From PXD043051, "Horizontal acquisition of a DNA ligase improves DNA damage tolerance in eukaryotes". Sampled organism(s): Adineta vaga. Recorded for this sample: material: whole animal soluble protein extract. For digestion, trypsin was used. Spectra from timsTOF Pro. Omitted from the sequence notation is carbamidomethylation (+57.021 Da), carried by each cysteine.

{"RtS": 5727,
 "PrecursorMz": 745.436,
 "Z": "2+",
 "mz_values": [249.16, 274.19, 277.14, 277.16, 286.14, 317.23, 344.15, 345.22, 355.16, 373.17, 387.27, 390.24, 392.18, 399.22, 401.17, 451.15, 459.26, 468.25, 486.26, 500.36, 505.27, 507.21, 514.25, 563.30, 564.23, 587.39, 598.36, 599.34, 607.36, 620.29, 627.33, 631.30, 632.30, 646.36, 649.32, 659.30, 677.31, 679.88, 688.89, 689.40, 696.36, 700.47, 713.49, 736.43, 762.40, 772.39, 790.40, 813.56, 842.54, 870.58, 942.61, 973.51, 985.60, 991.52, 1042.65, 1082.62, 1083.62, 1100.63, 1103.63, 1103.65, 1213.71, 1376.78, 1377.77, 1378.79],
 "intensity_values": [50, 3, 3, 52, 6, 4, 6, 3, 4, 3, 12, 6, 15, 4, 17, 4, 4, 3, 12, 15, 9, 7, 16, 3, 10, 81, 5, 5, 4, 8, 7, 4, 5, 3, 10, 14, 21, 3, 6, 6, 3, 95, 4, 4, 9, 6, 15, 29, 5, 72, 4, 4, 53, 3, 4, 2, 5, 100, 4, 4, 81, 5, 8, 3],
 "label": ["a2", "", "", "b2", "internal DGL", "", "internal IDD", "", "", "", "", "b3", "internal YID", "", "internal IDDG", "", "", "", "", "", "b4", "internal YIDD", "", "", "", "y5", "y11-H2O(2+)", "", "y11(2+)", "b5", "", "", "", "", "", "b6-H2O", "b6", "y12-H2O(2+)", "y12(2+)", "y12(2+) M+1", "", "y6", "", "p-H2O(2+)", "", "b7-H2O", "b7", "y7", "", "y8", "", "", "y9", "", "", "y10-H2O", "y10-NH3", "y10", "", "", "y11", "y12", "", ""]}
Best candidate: IYIDDGLIS[Formyl]LLVK
P(correct): 0.30
Next best: n/a
Observed mass: 1488.857 Da